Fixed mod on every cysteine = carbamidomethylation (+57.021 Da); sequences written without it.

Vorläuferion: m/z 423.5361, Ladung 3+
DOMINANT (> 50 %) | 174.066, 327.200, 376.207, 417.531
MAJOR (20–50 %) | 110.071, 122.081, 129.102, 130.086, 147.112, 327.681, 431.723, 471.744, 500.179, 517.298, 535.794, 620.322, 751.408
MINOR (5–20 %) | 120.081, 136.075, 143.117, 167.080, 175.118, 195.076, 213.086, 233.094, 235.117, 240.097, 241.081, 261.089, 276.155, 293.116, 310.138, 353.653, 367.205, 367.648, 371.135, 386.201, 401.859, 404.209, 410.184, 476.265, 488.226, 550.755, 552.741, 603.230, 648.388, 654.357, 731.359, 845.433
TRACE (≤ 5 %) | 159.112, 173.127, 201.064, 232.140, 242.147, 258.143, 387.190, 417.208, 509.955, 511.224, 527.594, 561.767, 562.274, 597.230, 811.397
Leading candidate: QEMEPHLQEK, very high, 99%
Modifications: none; Theoretical neutral mass: 1267.5867 Da; Precursor error: -0.2 ppm; Bonds covered: 6 of 9; Protein match: Ubiquitin carboxyl-terminal hydrolase 25 (USP25, Q9UHP3); Residues: 995-1004; Species: Homo sapiens; Residues the ladder does not order: Q1-E4
Explained peaks: Imm-H (110.07), y1-H2O (129.10), y1-NH3 (130.09), y1 (147.11), internal EM-CO (233.09), internal PH (235.12), b2-H2O (240.10), b2-NH3 (241.08), internal LQ (242.15), y2-H2O (258.14), internal EM (261.09), y2 (276.16), y5²⁺ (327.68), y6-H2O²⁺ (367.21), b6-H2O²⁺ (367.65), b3-H2O (371.14), y6²⁺ (376.21), y3-H2O (386.20), y3-NH3 (387.19), y3 (404.21), precursor-H2O³⁺ (417.53), y7-H2O²⁺ (431.72), b8-H2O²⁺ (488.23), b4-H2O (500.18), y4 (517.30), b9-H2O²⁺ (552.74), y9-H2O²⁺ (561.77), y9-H2O²⁺ isotope (562.27), b5-H2O (597.23), y5 (654.36), y6 (751.41)

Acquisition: Taxonomy: Homo sapiens. The fragments were produced by HCD.